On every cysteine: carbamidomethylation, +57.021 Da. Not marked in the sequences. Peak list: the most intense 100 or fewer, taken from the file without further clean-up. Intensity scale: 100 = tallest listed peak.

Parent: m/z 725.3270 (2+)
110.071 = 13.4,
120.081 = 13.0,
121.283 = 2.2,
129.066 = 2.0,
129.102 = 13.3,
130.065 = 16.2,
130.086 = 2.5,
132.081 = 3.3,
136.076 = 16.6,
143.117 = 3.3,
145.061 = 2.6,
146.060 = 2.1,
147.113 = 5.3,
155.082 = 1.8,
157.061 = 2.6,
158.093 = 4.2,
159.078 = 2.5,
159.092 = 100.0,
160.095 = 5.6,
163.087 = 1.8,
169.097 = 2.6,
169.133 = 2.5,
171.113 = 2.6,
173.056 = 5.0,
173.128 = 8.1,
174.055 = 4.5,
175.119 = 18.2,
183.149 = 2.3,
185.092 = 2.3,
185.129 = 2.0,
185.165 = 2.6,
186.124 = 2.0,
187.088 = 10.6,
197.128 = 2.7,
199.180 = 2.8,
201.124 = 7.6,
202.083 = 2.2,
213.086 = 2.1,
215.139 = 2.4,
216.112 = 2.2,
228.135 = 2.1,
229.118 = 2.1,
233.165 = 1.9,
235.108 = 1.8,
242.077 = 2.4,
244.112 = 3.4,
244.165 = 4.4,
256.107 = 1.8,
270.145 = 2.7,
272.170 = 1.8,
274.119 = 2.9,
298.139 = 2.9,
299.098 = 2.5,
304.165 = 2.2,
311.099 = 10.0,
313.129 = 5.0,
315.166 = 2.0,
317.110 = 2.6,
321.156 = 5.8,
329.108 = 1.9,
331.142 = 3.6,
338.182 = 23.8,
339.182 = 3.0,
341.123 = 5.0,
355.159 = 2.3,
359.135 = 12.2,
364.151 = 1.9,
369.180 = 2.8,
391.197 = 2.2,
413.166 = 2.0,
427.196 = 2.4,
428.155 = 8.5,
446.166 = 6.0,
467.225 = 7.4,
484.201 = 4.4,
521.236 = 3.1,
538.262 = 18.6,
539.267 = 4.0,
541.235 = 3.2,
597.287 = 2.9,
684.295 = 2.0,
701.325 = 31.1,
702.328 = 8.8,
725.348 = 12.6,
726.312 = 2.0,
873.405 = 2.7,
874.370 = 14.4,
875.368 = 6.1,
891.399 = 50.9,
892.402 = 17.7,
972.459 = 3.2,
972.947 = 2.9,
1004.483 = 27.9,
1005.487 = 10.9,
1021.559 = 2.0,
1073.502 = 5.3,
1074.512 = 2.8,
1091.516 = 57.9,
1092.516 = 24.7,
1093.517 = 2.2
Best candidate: DGWSLW(kyn)YAEYR
Assignment confidence: 90%
Lower-ranked matches: -
Mods: oxidation to kynurenine on W6
Elemental formula: C68H88N16O20
Calculated mass: 1448.6361 Da
Precursor mass error: +2.3 ppm
Explained intensity: 71%
Bond coverage: 9 of 10
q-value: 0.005
Protein match: Elongation factor 1-gamma (Eef1g, Q9D8N0)
Protein's organism: Mus musculus
Measured neutral mass: 1448.639 Da
Order taken from the database: D1-G2
Assigned peaks: 136.076 = imm. Y; 145.061 = a2; 158.093 = y1-NH3; 159.092 = imm. W; 160.095 = imm. W iso1; 173.056 = b2; 173.128 = int SL-CO; 175.119 = y1; 201.124 = int SL; 235.108 = int YA; 256.107 = int WS-H2O; 274.119 = int WS; 304.165 = int LW(kyn); 321.156 = y2-NH3; 331.142 = a3; 338.182 = y2; 341.123 = b3-H2O; 359.135 = b3; 364.151 = int YAE; 391.197 = int SLW(kyn); 428.155 = b4-H2O; 446.166 = b4; 467.225 = y3; 521.236 = y4-NH3; 538.262 = y4; 539.267 = y4 iso1; 541.235 = b5-H2O; 684.295 = y5-NH3; 701.325 = y5; 702.328 = y5 iso1; 874.370 = y6-NH3; 875.368 = y6-NH3 iso1; 891.399 = y6; 892.402 = y6 iso1; 1004.483 = y7; 1005.487 = y7 iso1; 1073.502 = y8-H2O; 1074.512 = y8-H2O iso1; 1091.516 = y8; 1092.516 = y8 iso1; 1093.517 = y8 iso2

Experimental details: The sample comes from Mus musculus. The proteins had been digested by trypsin. Measured on Orbitrap Exploris 480 (HCD).